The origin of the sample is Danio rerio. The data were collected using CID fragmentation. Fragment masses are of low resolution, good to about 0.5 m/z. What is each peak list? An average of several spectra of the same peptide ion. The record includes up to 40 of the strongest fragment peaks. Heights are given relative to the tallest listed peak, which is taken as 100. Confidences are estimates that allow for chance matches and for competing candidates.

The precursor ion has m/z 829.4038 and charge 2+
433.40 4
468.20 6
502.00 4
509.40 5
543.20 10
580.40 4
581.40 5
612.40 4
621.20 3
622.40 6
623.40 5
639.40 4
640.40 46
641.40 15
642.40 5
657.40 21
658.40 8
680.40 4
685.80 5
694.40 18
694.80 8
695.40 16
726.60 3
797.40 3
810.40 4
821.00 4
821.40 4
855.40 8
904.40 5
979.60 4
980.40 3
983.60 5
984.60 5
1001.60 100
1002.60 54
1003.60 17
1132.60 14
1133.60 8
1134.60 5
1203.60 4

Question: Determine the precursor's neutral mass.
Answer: By the relation M = (m/z − 1.00728) × 2, M is 1656.793 Da.

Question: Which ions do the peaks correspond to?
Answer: [(433.40, "y4+"), (580.40, "y5+"), (904.40, "y8+"), (1001.60, "y9+"), (1132.60, "y10+"), (1203.60, "y11+"), (694.40, "y13++"), (657.40, "b7+"), (979.60, "b10+"), (983.60, "y9-H2O+"), (509.40, "b6-NH3+"), (639.40, "b7-H2O+"), (640.40, "b7-NH3+"), (641.40, "b7-NH3+ isotope"), (658.40, "b7+ isotope"), (980.40, "b10+ isotope"), (1002.60, "y9+ isotope"), (1133.60, "y10+ isotope")]

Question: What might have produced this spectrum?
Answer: VGNPSAMPPQVFNGDK, probability 99%